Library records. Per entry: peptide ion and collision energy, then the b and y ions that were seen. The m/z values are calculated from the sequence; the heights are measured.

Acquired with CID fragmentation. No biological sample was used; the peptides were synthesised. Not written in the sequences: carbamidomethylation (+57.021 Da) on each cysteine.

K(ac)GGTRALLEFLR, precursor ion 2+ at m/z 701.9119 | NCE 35
228.134 | 3 (b2); 285.156 | 4 (b3); 288.203 | 5 (y2); 363.716 | 3 (b7++); 386.203 | 5 (b4); 420.259 | 4 (b8++); 431.263 | 2 (y7++); 435.271 | 59 (y3)
484.780 | 14 (b9++); 509.314 | 1 (y8++); 542.305 | 14 (b5); 558.314 | 12 (b10++); 559.838 | 4 (y9++); 564.314 | 13 (y4); 588.348 | 9 (y10++); 613.342 | 7 (b6)
614.856 | 9 (b11++); 616.859 | 9 (y11++); 677.398 | 16 (y5); 726.426 | 14 (b7); 790.482 | 16 (y6); 839.510 | 22 (b8); 861.519 | 31 (y7); 968.552 | 100 (b9)
1017.620 | 1 (y8); 1115.621 | 35 (b10); 1175.690 | 2 (y10); 1228.705 | 49 (b11)

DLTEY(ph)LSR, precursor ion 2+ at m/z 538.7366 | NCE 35
175.119 | 3 (y1); 229.118 | 17 (b2); 262.151 | 11 (y2); 330.166 | 13 (b3); 375.235 | 8 (y3); 424.681 | 100 (y6++); 459.209 | 6 (b4); 481.223 | 2 (y7++)
618.265 | 26 (y4); 702.238 | 5 (b5); 747.307 | 34 (y5); 815.322 | 10 (b6); 848.355 | 71 (y6); 902.354 | 6 (b7)

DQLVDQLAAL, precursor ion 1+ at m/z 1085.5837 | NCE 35
456.245 | 1 (b4); 630.346 | 1 (y6); 699.331 | 3 (b6); 729.414 | 1 (y7); 812.415 | 22 (b7); 842.498 | 2 (y8); 883.452 | 39 (b8); 954.489 | 100 (b9)

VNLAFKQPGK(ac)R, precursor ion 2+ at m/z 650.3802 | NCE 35
214.119 | 12 (b2); 327.203 | 16 (b3); 345.224 | 1 (y2); 378.230 | 1 (y6++); 398.240 | 9 (b4); 401.235 | 1 (b7++); 402.246 | 3 (y3); 451.764 | 3 (y7++)
487.283 | 11 (y8++); 499.299 | 100 (y4); 543.825 | 41 (y9++); 545.308 | 13 (b5); 600.846 | 8 (y10++); 627.357 | 58 (y5); 673.403 | 6 (b6); 755.452 | 39 (y6)
801.462 | 41 (b7); 898.515 | 1 (b8); 902.521 | 52 (y7); 973.558 | 31 (y8); 1086.642 | 12 (y9); 1125.641 | 5 (b10)

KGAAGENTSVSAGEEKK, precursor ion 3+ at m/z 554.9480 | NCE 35
257.161 | 3 (b3); 275.208 | 5 (y2); 365.180 | 3 (b8++); 374.695 | 4 (y7++); 385.219 | 2 (b5); 404.250 | 2 (y3); 408.696 | 1 (b9++); 424.230 | 4 (y8++)
458.230 | 3 (b10++); 467.746 | 2 (y9++); 501.746 | 5 (b11++); 514.262 | 6 (b6); 518.269 | 6 (y10++); 533.293 | 12 (y4); 537.265 | 17 (b12++); 565.775 | 2 (b13++)
590.314 | 9 (y5); 628.305 | 2 (b7); 630.297 | 3 (b14++); 639.812 | 13 (y12++); 661.352 | 4 (y6); 668.323 | 4 (y13++); 694.818 | 6 (b15++); 703.842 | 13 (y14++)
729.353 | 4 (b8); 739.360 | 4 (y15++); 748.384 | 16 (y7); 758.866 | 10 (b16++); 767.871 | 100 (y16++); 816.385 | 6 (b9); 847.452 | 3 (y8); 915.453 | 4 (b10)
934.484 | 1 (y9); 1002.485 | 1 (b11); 1130.544 | 2 (b13); 1149.575 | 1 (y11)

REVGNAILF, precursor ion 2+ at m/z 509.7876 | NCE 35
166.086 | 16 (y1); 279.170 | 43 (y2); 314.164 | 2 (b6++); 370.706 | 20 (b7++); 385.219 | 1 (b3); 392.254 | 3 (y3); 427.248 | 100 (b8++); 463.292 | 2 (y4)
556.284 | 2 (b5); 627.321 | 9 (b6); 740.405 | 84 (b7); 853.489 | 38 (b8)

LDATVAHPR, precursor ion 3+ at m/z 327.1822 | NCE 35
175.119 | 5 (y1); 205.119 | 1 (y3++); 229.118 | 24 (b2); 240.638 | 2 (y4++); 272.172 | 7 (y2); 290.172 | 10 (y5++); 300.155 | 2 (b3); 340.696 | 11 (y6++)
354.687 | 12 (b7++); 376.214 | 87 (y7++); 401.203 | 22 (b4); 403.214 | 1 (b8++); 409.231 | 7 (y3); 433.728 | 100 (y8++); 480.268 | 9 (y4); 579.336 | 3 (y5)

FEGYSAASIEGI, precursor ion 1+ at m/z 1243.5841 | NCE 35
497.203 | 4 (b4); 589.319 | 11 (y6); 655.272 | 11 (b6); 660.356 | 7 (y7); 726.309 | 41 (b7); 747.388 | 26 (y8); 813.341 | 15 (b8); 910.452 | 7 (y9)
926.425 | 47 (b9); 967.473 | 26 (y10); 1055.468 | 100 (b10); 1096.516 | 4 (y11); 1112.490 | 79 (b11)

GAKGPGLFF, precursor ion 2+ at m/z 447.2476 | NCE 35
129.066 | 5 (b2); 166.086 | 48 (y1); 257.161 | 5 (b3); 313.155 | 63 (y2); 314.182 | 15 (b4); 364.708 | 35 (b8++); 383.218 | 5 (y7++); 411.235 | 1 (b5)
418.737 | 6 (y8++); 426.239 | 2 (y3); 468.257 | 2 (b6); 580.313 | 6 (y5); 581.341 | 71 (b7); 637.334 | 17 (y6); 728.409 | 100 (b8); 765.429 | 46 (y7)

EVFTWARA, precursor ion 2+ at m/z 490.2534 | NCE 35
229.118 | 15 (b2); 246.156 | 25 (y2); 302.664 | 4 (y5++); 317.193 | 100 (y3); 376.187 | 38 (b3); 425.732 | 4 (y7++); 445.730 | 32 (b7++); 477.234 | 12 (b4)
503.272 | 71 (y4); 604.320 | 35 (y5); 663.314 | 5 (b5); 734.351 | 2 (b6); 751.389 | 52 (y6); 890.452 | 1 (b7)